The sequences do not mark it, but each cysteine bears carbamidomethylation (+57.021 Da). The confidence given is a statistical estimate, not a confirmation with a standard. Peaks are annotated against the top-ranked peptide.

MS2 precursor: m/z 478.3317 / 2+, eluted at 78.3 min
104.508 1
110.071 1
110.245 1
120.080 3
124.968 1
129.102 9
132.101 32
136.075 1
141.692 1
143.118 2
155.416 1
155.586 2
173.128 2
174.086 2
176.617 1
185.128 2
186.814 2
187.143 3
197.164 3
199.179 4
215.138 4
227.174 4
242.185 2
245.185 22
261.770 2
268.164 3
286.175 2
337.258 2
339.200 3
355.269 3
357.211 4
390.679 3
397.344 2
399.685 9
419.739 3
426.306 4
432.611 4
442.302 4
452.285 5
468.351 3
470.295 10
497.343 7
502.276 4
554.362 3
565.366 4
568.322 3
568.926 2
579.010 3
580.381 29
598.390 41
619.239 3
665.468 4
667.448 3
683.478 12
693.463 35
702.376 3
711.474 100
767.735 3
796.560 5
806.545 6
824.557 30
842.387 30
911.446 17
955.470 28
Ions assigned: 132.10 y1 +L | 245.19 y2 +L | 242.19 b2 +KL | 355.27 b3 +L | 426.31 b4 +A | 497.34 b5 +A | 598.39 b6 +T | 711.47 b7 +L | 824.56 b8 +L | 227.17 y2-H2O | 337.26 b3-H2O | 580.38 b6-H2O | 693.46 b7-H2O | 806.55 b8-H2O | 683.48 a7 | 796.56 a8 | 185.13 internal-LA | 187.14 internal-TL-CO | 215.14 internal-TL | 268.16 internal-ATL-H2O | 286.18 internal-ATL | 357.21 internal-LAAT
First choice: KLLAATLLL
Match confidence: almost certain
Not ruled out: none
Calculated mass: 954.6478 Da
Intensity explained: 65%
Backbone bonds with an ion: 7 of 8
Residues the ladder does not order: K1-L2

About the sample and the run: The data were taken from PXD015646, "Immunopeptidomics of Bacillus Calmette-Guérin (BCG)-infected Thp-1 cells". PMA-differentiated THP-1 cells infected with BCG-GFP; lysis, immunoprecipitation with W6/32 (HLA class I), acid elution, RP-HPLC cleanup into two pooled fractions (odd/even); nanoLC-MS/MS on Orbitrap Fusion Lumos, HCD, searched with no enzyme specificity. Conditions of this sample: organism: Homo sapiens infected with Mycobacterium bovis BCG; strain: THP-1; material: macrophage-like cells (PMA-differentiated); treatment: infection with BCG-GFP; extract: HLA class I-bound peptides (W6/32 immunoprecipitation); fraction: pooled even HPLC fractions. The spectra come from peptides that were not subjected to protease digestion. Spectra from Orbitrap Fusion Lumos.